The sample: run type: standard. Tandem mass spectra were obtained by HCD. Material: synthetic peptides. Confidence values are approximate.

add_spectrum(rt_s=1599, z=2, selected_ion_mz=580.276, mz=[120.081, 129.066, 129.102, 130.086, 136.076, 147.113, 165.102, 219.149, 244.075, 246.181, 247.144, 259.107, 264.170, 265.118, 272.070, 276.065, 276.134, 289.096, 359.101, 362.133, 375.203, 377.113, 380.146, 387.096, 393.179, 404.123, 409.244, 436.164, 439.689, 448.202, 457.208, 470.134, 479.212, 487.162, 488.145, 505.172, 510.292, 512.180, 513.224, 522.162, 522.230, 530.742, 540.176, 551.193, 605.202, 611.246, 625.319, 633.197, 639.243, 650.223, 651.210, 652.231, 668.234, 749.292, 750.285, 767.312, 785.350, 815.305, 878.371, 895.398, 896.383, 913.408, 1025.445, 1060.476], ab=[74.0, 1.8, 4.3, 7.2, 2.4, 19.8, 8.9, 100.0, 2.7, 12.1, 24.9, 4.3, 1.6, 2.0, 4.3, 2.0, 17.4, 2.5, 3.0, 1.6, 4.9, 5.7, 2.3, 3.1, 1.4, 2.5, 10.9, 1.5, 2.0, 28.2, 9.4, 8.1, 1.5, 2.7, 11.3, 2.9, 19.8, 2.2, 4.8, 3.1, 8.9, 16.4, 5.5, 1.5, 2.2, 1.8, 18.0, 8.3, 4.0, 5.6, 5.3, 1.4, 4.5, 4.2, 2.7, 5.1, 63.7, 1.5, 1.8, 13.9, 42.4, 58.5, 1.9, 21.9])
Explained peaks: 147.113 [y1 +K] | 246.181 [y2 +V] | 409.244 [y3 +Y] | 510.292 [y4 +T] | 625.319 [y5 +D] | 785.350 [y6 +C[+57.0215]] | 393.179 [y6++] | 913.408 [y7 +Q] | 457.208 [y7++] | 1060.476 [y8 +F] | 530.742 [y8++] | 247.144 [b2 +VF] | 375.203 [b3 +Q] | 129.102 [y1-H2O] | 130.086 [y1-NH3] | 895.398 [y7-H2O] | 896.383 [y7-NH3] | 448.202 [y7-H2O++] | 522.230 [y8-NH3++] | 219.149 [a2] | 265.118 [internal-TY] | 276.065 [internal-C[+57.0215]D] | 276.134 [internal-FQ] | 289.096 [internal-QC[+57.0215]] | 359.101 [internal-C[+57.0215]DT-H2O] | 362.133 [internal-DTY-H2O] | 377.113 [internal-C[+57.0215]DT] | 380.146 [internal-DTY] | 404.123 [internal-QC[+57.0215]D] | 436.164 [internal-FQC[+57.0215]] | 479.212 [internal-DTYV] | 505.172 [internal-QC[+57.0215]DT] | 540.176 [internal-C[+57.0215]DTY] | 551.193 [internal-FQC[+57.0215]D] | 120.081 [imm. F] | 136.076 [imm. Y]
Likeliest peptide: VFQC[+57.0215]DTYVK - 0.99
PTMs: carbamidomethylation on C4
Chemical formula: C52H78N12O16S
Theoretical neutral mass: 1158.5379 Da
Intensity explained: 85%
Backbone bonds with an ion: 8 of 8
Neutral mass: 1158.537 Da
Order taken from the database: none